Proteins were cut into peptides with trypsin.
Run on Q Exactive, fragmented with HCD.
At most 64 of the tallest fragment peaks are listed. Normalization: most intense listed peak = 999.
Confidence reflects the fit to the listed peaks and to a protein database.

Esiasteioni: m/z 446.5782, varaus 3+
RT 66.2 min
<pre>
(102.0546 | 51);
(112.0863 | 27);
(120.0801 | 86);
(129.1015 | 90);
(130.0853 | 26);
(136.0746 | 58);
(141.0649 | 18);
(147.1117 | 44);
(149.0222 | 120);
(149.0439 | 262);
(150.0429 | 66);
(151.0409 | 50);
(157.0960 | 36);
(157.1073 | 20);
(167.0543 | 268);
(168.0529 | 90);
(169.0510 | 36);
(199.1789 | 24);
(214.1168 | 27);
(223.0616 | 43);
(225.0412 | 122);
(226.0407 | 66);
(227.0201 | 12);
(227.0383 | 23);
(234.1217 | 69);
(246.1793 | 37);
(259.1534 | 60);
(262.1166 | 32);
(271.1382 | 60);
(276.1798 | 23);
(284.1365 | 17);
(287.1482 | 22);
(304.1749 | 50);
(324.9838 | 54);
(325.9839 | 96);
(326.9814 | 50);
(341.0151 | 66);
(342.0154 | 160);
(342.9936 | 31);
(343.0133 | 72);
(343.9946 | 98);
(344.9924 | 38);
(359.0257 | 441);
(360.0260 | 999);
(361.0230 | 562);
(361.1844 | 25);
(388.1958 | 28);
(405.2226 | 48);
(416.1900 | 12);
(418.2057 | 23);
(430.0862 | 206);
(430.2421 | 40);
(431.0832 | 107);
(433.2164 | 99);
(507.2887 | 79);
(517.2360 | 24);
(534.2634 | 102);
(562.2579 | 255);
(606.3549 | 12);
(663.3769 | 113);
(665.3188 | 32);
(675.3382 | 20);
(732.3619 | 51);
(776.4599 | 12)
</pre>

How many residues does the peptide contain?
Peptide length = 11 residues.

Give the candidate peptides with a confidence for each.
RFEELGVNFVK (secure, 99%)

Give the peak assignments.
* 102.05 = immonium E
* 112.09 = immonium R-NH3
* 120.08 = immonium F
* 129.10 = y1-H2O
* 130.09 = y1-NH3
* 147.11 = y1
* 246.18 = y2
* 276.18 = a2
* 287.15 = b2-NH3
* 304.17 = b2
* 405.22 = a3
* 416.19 = b3-NH3
* 433.22 = b3
* 507.29 = y4
* 534.26 = a4
* 562.26 = b4
* 606.35 = y5
* 663.38 = y6
* 675.34 = b5
* 732.36 = b6
* 776.46 = y7

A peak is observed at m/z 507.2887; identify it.
Identity of m/z 507.2887: y4 - the last 4 residues (NFVK), charge 1+.

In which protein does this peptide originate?
Lactoylglutathione lyase (Bm9083, A0A0K0JY22), residues 220 to 230.